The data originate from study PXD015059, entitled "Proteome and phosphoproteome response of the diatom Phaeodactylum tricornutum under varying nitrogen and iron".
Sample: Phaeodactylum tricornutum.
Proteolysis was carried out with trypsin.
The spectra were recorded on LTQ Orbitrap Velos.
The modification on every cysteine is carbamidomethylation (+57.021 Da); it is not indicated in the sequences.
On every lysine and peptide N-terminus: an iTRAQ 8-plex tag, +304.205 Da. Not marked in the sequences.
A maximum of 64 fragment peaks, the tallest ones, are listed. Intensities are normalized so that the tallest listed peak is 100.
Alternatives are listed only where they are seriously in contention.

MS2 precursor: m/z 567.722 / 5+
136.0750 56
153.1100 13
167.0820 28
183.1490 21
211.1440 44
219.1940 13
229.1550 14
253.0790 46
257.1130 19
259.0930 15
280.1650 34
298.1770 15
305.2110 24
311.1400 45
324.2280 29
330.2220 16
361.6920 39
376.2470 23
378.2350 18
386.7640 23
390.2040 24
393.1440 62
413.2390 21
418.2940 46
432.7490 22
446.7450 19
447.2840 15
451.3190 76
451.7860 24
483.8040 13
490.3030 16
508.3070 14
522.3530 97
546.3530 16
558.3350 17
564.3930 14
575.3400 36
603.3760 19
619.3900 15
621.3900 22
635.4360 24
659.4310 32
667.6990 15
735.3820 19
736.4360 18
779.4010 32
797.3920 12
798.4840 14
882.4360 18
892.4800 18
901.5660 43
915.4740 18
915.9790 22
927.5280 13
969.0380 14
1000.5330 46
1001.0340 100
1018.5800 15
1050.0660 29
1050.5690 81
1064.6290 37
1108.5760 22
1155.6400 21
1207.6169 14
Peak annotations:
- 211.1440: y2-H2O
- 229.1550: y2
- 298.1770: y3-H2O
- 305.2110: intact tag
- 376.2470: b1
- 413.2390: y4
- 447.2840: b2
- 508.3070: y5-H2O
- 575.3400: b3
- 621.3900: y6-H2O
- 779.4010: b5
- 892.4800: b6
- 915.4740: b14²⁺
- 915.9790: b14²⁺ iso1
- 1000.5330: b16²⁺
- 1001.0340: b16²⁺ iso1
- 1050.0660: b17²⁺
Peptide call: AAQM(ox)GILALM(ox)VHEQLGVPIIPSLP
Probability: 90%
Modifications: oxidation on M4 and oxidation on M10; Bond coverage: 10 of 23; Organism: Phaeodactylum tricornutum; Precursor neutral mass: 2833.574 Da; Residues whose order the peaks leave open: M4-G5, L7-Q14, L15-G16, P18-I20, P21-S22, L23-P24